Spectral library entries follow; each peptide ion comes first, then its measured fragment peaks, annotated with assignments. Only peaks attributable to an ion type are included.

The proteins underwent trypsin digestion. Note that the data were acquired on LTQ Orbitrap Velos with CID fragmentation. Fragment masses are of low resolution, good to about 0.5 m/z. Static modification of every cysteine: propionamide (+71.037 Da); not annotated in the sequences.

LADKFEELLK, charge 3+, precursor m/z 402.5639
946.56[1] "b8", 779.49[1] "y6 isotope", 778.49[2] "y6",
547.00[100] "y9²⁺", 538.04[4] "y9-H2O²⁺", 511.47[83] "y8²⁺",
453.96[5] "y7²⁺", 373.29[1] "y3", 185.06[5] "b2",
157.06[4] "a2"
Estimated confidence: high, 99%

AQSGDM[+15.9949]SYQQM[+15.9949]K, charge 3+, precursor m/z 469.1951
693.28[17] "b7", 603.89[100] "y10²⁺", 551.37[32] "y4 isotope",
550.27[99] "y4", 428.75[28] "b8²⁺", 422.27[21] "y3",
419.73[38] "b8-H2O²⁺", 200.05[17] "b2"
Estimated confidence: high, 99%

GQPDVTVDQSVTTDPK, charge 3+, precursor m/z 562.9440
812.32[4] "b8", 751.60[100] "y14²⁺", 747.39[9] "y7",
697.56[49] "b7", 660.36[7] "y6", 656.06[9] "b13-H2O²⁺",
595.99[25] "y11²⁺", 545.40[22] "y10²⁺", 514.49[24] "b10²⁺",
498.20[4] "b5 isotope", 497.21[22] "b5", 495.86[13] "y9²⁺",
460.29[5] "y4", 359.22[4] "y3", 244.08[14] "y2",
186.02[6] "b2"
Estimated confidence: high, 99%

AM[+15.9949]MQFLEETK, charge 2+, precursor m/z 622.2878
1026.45[26] "y8 isotope", 1025.47[100] "y8", 996.41[12] "b8",
894.46[34] "y7", 867.40[12] "b7", 766.45[47] "y6",
738.27[38] "b6", 607.30[12] "b5-H2O", 507.24[13] "y4 isotope",
506.13[38] "y4", 478.19[11] "b4", 377.15[12] "y3",
219.00[10] "b2"
Estimated confidence: fairly high, 95%

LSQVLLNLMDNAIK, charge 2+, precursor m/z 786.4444
1425.79[33] "b13", 1312.72[17] "b12", 1243.74[23] "y11",
1144.72[52] "y10", 1127.63[14] "b10", 1031.57[85] "y9",
1012.58[18] "b9", 995.66[15] "b9-NH3", 919.52[18] "y8 isotope",
918.48[100] "y8", 881.43[30] "b8", 769.48[24] "b7 isotope",
768.56[64] "b7", 751.38[15] "b7-NH3", 691.36[51] "y6",
686.49[15] "y12²⁺", 654.48[28] "b6", 636.45[14] "b6-H2O",
560.35[34] "y5", 541.33[26] "b5", 428.20[12] "b4"
Estimated confidence: high, 99%